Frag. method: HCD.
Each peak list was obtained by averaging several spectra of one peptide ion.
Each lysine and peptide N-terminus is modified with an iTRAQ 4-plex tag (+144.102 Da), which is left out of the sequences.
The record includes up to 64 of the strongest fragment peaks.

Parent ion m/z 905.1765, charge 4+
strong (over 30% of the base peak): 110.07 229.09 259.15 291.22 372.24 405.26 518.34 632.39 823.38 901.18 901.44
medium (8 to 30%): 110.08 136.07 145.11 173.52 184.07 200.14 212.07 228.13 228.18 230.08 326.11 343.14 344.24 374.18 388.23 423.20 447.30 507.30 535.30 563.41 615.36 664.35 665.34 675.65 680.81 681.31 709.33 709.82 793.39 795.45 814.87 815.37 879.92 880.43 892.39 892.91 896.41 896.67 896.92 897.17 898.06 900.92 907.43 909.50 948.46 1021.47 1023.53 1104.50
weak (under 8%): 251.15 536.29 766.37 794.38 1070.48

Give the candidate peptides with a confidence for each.
NIYEENNTTHGIDIHENNNNNNNYNINK 0.99

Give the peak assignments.
291.22 [y1], 405.26 [y2], 518.34 [y3], 632.39 [y4], 795.45 [y5], 909.50 [y6], 1023.53 [y7], 259.15 [b1], 372.24 [b2], 535.30 [b3], 664.35 [b4], 793.39 [b5], 907.43 [b6], 1021.47 [b7], 680.81 [b10++], 709.33 [b11++], 823.38 [b13++], 948.46 [b15++], 675.65 [b16+++], 388.23 [y2-NH3], 615.36 [y4-NH3], 814.87 [b13-NH3++], 344.24 [a2], 507.30 [a3], 900.92 [precursor-NH3++++], 200.14 [int NI-CO], 228.13 [int NI], 229.09 [int NN], 251.15 [int IH], 343.14 [int NNN], 423.20 [int HGID], 110.07 [imm H], 136.07 [imm Y], 145.11 [intact tag], 665.34 [b4 13C], 681.31 [b10++ 13C], 709.82 [b11++ 13C], 794.38 [b5 13C], 815.37 [b13-NH3++ 13C], 901.18 [precursor-NH3++++ 13C], 901.44 [precursor-NH3++++ 13C2]

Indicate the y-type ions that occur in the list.
y1, y2, y3, y4, y5, y6 and y7.

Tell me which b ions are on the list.
b1, b2, b3, b4, b5, b6, b7, b10, b11, b13, b15 and b16.